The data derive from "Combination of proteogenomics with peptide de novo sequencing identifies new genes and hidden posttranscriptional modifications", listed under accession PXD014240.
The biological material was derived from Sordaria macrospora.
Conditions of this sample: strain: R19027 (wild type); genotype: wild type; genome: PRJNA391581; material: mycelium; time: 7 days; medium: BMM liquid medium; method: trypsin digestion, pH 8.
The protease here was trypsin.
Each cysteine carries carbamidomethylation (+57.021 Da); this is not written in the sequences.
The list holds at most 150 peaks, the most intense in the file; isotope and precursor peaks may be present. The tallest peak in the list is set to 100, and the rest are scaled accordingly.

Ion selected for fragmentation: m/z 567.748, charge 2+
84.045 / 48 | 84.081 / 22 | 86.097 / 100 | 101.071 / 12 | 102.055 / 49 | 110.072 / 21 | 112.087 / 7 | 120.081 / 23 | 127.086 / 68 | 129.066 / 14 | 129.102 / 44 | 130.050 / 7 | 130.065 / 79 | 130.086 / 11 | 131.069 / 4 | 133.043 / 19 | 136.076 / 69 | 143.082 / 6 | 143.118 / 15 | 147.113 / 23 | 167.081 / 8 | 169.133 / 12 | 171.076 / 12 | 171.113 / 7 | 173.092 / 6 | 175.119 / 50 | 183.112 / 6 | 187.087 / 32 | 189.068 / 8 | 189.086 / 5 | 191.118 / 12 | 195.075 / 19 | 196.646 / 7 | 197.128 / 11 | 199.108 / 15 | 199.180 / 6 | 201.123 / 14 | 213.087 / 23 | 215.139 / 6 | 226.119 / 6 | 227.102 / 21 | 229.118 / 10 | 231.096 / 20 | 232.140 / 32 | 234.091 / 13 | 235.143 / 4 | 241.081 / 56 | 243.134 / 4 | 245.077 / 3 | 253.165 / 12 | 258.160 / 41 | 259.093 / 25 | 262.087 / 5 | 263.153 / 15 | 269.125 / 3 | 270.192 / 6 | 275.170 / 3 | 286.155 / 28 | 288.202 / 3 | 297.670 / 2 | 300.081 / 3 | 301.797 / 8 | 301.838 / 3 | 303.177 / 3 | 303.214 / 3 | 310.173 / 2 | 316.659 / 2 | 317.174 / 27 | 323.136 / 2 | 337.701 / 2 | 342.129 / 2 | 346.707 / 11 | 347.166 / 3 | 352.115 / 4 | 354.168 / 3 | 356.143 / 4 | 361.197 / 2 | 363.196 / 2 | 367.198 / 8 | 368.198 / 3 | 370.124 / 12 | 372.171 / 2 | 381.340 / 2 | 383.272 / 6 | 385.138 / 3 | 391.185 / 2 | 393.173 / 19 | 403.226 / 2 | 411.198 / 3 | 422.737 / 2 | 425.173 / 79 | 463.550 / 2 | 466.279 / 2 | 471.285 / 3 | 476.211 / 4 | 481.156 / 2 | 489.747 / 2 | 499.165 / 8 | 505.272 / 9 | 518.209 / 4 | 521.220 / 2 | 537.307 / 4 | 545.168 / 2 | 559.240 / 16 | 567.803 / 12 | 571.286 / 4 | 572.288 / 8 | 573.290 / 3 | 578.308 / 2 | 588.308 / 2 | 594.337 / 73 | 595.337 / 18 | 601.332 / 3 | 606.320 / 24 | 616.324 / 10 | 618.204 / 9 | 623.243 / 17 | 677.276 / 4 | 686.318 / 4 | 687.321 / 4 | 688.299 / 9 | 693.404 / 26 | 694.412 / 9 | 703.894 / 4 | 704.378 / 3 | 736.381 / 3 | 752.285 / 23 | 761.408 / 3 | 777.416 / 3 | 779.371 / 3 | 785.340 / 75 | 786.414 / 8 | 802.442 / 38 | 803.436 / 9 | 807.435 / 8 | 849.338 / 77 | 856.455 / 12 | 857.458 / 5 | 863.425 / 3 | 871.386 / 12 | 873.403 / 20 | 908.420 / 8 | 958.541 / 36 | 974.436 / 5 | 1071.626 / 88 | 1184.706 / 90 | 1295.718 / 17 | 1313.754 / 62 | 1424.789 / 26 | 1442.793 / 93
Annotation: 175.12 is y1, 232.14 is y2, 347.17 is y3, 476.21 is y4, 623.24 is y5, 752.29 is y6, 849.34 is y7, 425.17 is y7++, 518.21 is y8++, 286.16 is b2, 785.34 is y7-CH4SO, 393.17 is y7-CH4SO++, 258.16 is a2, 559.24 is parent-NH3++, 84.05 is imm(E-H2O), 102.06 is imm(E), 112.09 is imm(R-NH3)
Sequence: VWPEM(+15.99)EDGR
Probability correct: 99%
Modifications: oxidation on M5 | Elemental formula: C48H71N13O17S | Cleavages seen: 8 of 8 | Stretches of unproven order: none